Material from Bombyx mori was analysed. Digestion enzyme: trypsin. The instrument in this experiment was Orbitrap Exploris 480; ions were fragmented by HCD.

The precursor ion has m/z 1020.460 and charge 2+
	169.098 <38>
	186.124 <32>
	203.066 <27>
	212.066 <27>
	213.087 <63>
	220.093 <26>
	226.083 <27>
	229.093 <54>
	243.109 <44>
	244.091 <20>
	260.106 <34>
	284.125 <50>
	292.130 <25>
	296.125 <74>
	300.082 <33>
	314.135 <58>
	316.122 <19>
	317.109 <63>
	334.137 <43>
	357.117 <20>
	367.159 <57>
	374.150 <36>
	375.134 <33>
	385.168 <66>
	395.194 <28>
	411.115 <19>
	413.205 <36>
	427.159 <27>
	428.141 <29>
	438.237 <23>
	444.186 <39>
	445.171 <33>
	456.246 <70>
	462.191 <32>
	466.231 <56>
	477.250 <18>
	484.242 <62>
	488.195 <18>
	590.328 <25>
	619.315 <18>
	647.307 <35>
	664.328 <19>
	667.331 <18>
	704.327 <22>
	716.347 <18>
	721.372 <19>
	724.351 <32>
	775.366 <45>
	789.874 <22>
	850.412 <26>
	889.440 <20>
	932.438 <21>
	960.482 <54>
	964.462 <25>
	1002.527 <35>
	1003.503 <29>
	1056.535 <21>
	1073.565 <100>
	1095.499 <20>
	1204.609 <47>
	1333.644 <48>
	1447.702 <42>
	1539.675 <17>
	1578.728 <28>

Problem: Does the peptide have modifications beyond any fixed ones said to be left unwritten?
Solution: Yes - carbamidomethylation on K8.

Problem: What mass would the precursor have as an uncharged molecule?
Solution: Take the m/z, subtract 1.00728, multiply what remains by 2, and you get 2038.905 Da.

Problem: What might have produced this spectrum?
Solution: APDTVYQK[+57.0215]LMENMQNNS, probable

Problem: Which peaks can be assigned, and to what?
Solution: 169.098 [b2+], 203.066 [y2-NH3+], 213.087 [int. PD], 220.093 [y2+], 226.083 [int. EN-H2O], 229.093 [int. NN], 243.109 [int. QN], 244.091 [int. EN], 260.106 [int. MQ], 284.125 [b3+], 292.130 [int. YQ], 296.125 [int. PDT-H2O], 314.135 [int. PDT], 316.122 [y3-H2O+], 317.109 [y3-NH3+], 334.137 [y3+], 367.159 [b4-H2O+], 374.150 [int. NMQ], 375.134 [int. MEN], 385.168 [b4+], 413.205 [int. PDTV], 444.186 [y4-H2O+], 445.171 [y4-NH3+], 456.246 [a5+], 462.191 [y4+], 466.231 [b5-H2O+], 477.250 [int. YQK[+57.0215]], 484.242 [b5+], 488.195 [int. NMQN], 590.328 [int. YQK[+57.0215]L], 619.315 [a6+], 647.307 [b6+], 667.331 [b11++], 704.327 [int. PDTVYQ], 724.351 [b12++], 775.366 [b7+], 789.874 [b13++], 960.482 [b8+], 1056.535 [b9-NH3+], 1073.565 [b9+], 1204.609 [b10+], 1333.644 [b11+], 1447.702 [b12+], 1539.675 [y12-NH3+], 1578.728 [b13+]

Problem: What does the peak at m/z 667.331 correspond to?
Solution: The peak at m/z 667.331 comes from b11++, that is, the first 11 residues (APDTVYQKLME), charge 2+.

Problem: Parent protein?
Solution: Egg-specific protein (693022, Q17219), residues 543 to 559.

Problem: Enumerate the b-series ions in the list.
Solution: b2, b3, b4, b5, b6, b7, b8, b9, b10, b11, b12 and b13.

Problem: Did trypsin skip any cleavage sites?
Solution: None present.